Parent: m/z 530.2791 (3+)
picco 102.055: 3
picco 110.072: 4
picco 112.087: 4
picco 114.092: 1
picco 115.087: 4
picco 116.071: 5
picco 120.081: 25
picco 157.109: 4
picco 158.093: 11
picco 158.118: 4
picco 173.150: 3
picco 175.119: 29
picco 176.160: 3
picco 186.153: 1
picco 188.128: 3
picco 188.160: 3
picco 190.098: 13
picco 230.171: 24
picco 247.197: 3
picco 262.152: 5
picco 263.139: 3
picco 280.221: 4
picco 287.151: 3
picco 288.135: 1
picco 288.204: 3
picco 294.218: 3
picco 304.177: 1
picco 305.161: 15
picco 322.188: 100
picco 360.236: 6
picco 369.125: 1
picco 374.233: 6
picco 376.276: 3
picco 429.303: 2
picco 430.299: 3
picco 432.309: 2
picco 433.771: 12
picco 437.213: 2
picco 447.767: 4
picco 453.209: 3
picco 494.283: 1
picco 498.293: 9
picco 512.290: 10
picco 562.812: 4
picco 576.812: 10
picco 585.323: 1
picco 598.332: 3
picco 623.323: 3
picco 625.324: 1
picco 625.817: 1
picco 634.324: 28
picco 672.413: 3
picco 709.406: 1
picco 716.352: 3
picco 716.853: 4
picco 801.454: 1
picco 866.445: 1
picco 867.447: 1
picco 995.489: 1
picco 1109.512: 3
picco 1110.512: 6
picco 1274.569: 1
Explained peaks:
175.119: y1 +R
322.188: y2 +F
437.213: y3 +D
294.218: b1(2+) +(tmt)-K(tmt)
374.233: b2(2+) +C(cam)
447.767: b3(2+) +F
512.290: b4(2+) +E
576.812: b5(2+) +E
634.324: b6(2+) +D
157.109: y1-H2O
158.093: y1-NH3
304.177: y2-H2O
305.161: y2-NH3
625.324: b6-H2O(2+)
625.817: b6-NH3(2+)
102.055: Imm-E
112.087: Imm-R-NH3
120.081: Imm-F
230.171: tag ion
Proposed peptides:
  (tmt)-K(tmt)C(cam)FEEDFR (confidence 0.99)
Molecular formula: C65[13C]8H111N15[15N]2O20S | Monoisotopic mass: 1587.8121 Da | Bond coverage: 7 of 7 | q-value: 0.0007 | Neutral mass: 1587.815 Da

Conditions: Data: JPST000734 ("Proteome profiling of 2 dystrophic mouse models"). Derived from Mus musculus. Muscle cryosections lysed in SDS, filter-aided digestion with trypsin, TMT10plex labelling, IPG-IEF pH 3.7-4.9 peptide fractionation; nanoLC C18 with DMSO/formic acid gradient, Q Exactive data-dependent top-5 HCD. Conditions of this sample: strain: C57BL/6 background; material: tibialis anterior muscle; health: mixed: healthy and Duchenne muscular dystrophy models; time: 80 weeks of age; multiplexed genotypes: wild type, mdx, mdx52 (3 mice each); fraction: IEF fraction 67. Proteins were proteolysed with trypsin. Recorded with HCD fragmentation (instrument: Q Exactive).